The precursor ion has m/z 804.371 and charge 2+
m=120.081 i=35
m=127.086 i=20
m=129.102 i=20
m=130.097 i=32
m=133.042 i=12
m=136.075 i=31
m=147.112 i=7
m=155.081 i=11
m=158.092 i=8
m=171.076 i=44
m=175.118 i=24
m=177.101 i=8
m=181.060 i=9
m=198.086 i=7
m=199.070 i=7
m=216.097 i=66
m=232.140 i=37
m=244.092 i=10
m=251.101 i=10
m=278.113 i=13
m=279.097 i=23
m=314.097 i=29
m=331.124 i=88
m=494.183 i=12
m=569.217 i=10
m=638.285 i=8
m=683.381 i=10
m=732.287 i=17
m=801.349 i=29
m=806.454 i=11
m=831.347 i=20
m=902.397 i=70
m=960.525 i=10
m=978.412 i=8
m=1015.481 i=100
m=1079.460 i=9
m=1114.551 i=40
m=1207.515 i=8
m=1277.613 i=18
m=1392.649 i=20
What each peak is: 175.118: y1, 232.140: y2, 638.285: y5, 801.349: y6, 902.397: y7, 1015.481: y8, 1114.551: y9, 1277.613: y10, 1392.649: y11, 216.097: b2, 331.124: b3, 494.183: b4, 158.092: y1-NH3, 198.086: b2-H2O, 199.070: b2-NH3, 314.097: b3-NH3, 244.092: int. QD, 251.101: int. DY-CO, 278.113: int. YN, 279.097: int. DY, 136.075: immonium Y
Interpretation: SQDYVLTYNYEGR, 0.99
Calculated mass: 1606.7264 Da | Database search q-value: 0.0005 | Species: Homo sapiens

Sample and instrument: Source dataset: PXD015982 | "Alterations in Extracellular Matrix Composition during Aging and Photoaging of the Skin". Derived from Homo sapiens. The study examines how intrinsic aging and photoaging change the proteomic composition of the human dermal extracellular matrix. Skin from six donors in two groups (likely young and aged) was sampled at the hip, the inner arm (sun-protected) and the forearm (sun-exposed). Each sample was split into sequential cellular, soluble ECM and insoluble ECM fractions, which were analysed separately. Recorded for this sample: material: skin, inner arm (sun-protected). Proteins were digested with trypsin. For these measurements the instrument was LTQ Orbitrap Velos.